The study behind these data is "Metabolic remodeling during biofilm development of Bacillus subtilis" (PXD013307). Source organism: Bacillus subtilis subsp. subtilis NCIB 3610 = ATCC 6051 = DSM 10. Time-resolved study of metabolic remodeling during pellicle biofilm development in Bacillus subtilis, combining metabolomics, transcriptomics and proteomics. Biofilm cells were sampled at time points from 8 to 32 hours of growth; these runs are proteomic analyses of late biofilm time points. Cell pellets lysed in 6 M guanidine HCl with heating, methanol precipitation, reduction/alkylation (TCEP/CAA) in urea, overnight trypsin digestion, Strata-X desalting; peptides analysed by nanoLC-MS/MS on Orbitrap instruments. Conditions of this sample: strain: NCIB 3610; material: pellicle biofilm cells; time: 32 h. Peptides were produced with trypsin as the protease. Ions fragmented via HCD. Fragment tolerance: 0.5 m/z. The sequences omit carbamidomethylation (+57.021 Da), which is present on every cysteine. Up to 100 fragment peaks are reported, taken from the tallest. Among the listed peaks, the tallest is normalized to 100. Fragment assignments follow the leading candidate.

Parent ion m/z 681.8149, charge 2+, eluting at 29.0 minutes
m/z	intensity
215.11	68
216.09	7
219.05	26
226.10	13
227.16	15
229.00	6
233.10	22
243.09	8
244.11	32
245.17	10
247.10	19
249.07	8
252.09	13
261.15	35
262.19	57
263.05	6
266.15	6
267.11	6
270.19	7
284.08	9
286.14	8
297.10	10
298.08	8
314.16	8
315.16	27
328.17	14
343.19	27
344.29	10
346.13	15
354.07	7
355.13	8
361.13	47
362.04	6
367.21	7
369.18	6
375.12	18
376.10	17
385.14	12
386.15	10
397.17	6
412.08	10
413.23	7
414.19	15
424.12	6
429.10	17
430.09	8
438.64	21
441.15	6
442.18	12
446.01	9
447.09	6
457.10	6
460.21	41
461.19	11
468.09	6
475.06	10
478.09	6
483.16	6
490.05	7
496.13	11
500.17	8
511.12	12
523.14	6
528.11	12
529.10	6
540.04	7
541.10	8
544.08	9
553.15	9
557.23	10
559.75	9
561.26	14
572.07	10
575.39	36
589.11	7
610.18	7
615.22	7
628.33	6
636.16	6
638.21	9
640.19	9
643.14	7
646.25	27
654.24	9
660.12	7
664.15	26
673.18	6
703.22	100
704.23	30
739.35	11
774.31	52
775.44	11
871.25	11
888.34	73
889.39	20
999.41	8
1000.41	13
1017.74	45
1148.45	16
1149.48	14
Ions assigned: 215.11 b(2), 262.19 y(2), 346.13 b(3), 361.13 y(3), 362.04 y(3) isotope, 442.18 y(4)-18, 457.10 b(4)-18, 460.21 y(4), 461.19 y(4) isotope, 475.06 b(4), 557.23 y(5)-18, 561.26 a(5), 572.07 b(5)-17, 589.11 b(5), 628.33 y(6)-18, 643.14 b(6)-17, 646.25 y(6), 660.12 b(6), 703.22 y(7), 704.23 y(7) isotope, 774.31 y(8), 775.44 y(8) isotope, 888.34 y(9), 889.39 y(9) isotope, 999.41 y(10)-18, 1000.41 y(10)-17, 1148.45 y(11), 1149.48 y(11) isotope
Candidate peptides:
1) VDMENAGADVVDK [firm]
Modified residues: none; Formula: C55H91N15O23S; Mass error: +1.4 ppm; Share of listed intensity explained: 45%; Cleavages seen: 9 of 12; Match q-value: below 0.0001; From protein: General stress protein 18 (yfkM, P80876); Position in protein: 129-141